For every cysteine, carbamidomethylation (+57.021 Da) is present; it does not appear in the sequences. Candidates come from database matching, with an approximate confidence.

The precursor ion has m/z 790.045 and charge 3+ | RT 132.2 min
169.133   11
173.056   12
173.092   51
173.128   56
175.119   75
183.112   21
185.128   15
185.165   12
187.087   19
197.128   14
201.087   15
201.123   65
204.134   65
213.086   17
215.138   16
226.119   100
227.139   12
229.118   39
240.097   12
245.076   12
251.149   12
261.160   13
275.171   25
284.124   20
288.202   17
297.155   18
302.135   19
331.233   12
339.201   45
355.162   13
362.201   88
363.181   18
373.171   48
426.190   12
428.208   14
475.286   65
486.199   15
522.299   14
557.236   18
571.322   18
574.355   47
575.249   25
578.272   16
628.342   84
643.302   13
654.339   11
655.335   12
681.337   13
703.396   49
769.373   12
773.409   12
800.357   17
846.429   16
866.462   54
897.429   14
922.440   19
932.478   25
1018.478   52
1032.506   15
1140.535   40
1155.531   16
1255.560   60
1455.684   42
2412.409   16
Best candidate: ATEAMAPQLSLDNCYEVLSAGK
Reliability: almost certain, 99%
Mods: only the fixed ones
Formula: C100H162N26O36S2
Monoisotopic mass: 2367.1086 Da
Cleavages seen: 15 of 21
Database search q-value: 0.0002
Taxon: Mus musculus
Measured neutral mass: 2367.113 Da
Residues whose order the peaks leave open: A1-T2, M5-A6, P7-Q8, S10-L11, N13-C14, G21-K22
Peak identities: b2 = 173.092 | int(LS-CO) = 173.128 | int(LS-H2O) = 183.112 | int(EA) = 201.087 | int(LS) = 201.123 | y2 = 204.134 | int(PQ) = 226.119 | int(LD) = 229.118 | y3 = 275.171 | b3-H2O = 284.124 | int(APQ) = 297.155 | b3 = 302.135 | int(PQL) = 339.201 | b4-H2O = 355.162 | y4 = 362.201 | b4 = 373.171 | y5 = 475.286 | b5-H2O = 486.199 | b6-H2O = 557.236 | y6 = 574.355 | b6 = 575.249 | y7 = 703.396 | b8 = 800.357 | y8 = 866.462 | y16++ = 897.429 | y10 = 1140.535 | y11 = 1255.560 | y13 = 1455.684

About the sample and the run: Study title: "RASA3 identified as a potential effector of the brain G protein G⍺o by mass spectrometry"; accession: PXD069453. The sample was prepared from Mus musculus. Conditions of this sample: material: whole brain lysate immunoprecipitate; treatment: anti-Gαo IP, GTPγS; dose: 100 µM nucleotide; extract: gel plug in-gel tryptic digest. Protein digestion was performed with trypsin. MS instrument: Q Exactive Plus | fragmentation: HCD.